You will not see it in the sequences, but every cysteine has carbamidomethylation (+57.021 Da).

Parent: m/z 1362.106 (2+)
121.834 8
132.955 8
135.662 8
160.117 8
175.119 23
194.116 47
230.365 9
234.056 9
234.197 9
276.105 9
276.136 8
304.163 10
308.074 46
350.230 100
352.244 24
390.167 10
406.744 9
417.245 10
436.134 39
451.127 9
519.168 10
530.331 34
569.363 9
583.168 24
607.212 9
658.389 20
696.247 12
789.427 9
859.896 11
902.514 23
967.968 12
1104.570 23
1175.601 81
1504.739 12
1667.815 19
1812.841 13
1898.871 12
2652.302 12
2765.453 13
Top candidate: CM[Oxidation]QM[Oxidation]LESGSYESIASDLMQLIER (prob. 0.99)
Molecular formula: C111H183N29O42S4 | Calculated mass: 2722.1958 Da | Share of listed intensity explained: 52% | Bond coverage: 14 of 22 | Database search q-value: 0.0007 | Source protein: Kinesin-like protein (Tb10.61.1750, Q388B7) | Taxon: Trypanosoma brucei
What each peak is:
- 175.12: y1
- 304.16: y2
- 417.25: y3
- 530.33: y4
- 658.39: y5
- 789.43: y6
- 902.51: y7
- 1104.57: y9
- 1175.60: y10
- 1667.82: y14
- 308.07: b2
- 436.13: b3
- 583.17: b4
- 696.25: b5
- 519.17: b4-CH4SO
- 390.17: internal M[Oxidation]LE

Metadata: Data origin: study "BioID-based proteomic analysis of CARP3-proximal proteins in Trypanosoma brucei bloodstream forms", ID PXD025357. Sample from Trypanosoma brucei. Sample conditions: material: cells; time: bloodstream form. The proteins had been digested by trypsin. The measurements were made on Q Exactive. Peaks come from MaxQuant's processed lists, in which most multiply charged fragments are given as 1+.